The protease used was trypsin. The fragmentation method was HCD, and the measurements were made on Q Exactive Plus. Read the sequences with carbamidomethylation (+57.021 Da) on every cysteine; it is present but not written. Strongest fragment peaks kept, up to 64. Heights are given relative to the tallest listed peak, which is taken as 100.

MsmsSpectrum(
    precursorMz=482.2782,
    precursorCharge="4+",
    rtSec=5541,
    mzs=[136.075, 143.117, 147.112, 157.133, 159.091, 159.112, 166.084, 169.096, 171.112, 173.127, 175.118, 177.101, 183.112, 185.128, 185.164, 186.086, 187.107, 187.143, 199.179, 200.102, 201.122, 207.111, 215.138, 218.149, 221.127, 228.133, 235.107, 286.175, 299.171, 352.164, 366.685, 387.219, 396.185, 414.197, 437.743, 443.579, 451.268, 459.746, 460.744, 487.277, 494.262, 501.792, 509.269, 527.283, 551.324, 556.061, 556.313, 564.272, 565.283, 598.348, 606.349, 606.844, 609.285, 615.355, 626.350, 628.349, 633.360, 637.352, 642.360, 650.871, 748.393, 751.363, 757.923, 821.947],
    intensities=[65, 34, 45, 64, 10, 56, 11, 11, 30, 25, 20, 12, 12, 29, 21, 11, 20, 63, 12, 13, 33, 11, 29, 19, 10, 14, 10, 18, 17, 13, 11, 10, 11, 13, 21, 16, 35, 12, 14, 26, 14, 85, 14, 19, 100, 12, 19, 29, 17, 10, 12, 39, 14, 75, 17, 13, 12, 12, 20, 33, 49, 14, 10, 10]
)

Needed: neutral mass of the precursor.
1925.084 Da, calculated as (m/z − 1.00728) × 4.

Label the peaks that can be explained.
143.117 → a(2)
147.112 → y(1)
171.112 → b(2)
187.107 → y(2)-NH3
228.133 → int. GLG
299.171 → int. VAQ
414.197 → int. DVAQ
451.268 → y(9)²⁺
501.792 → y(10)²⁺
509.269 → b(6)-H2O
527.283 → b(6)
551.324 → y(11)²⁺
606.349 → y(12)-H2O²⁺
606.844 → y(12)-NH3²⁺
615.355 → y(12)²⁺
626.350 → b(7)
642.360 → y(13)-NH3²⁺
650.871 → y(13)²⁺
757.923 → y(15)²⁺
821.947 → y(17)²⁺

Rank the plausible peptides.
LGLGADVAQVTGALRSGRGK
Confidence in the match: 0.99
Next best: none in contention

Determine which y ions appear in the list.
y1, y9, y10, y11, y12, y13, y15 and y17.

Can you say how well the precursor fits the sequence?
Calculated m/z: 482.2774; error: +1.6 ppm.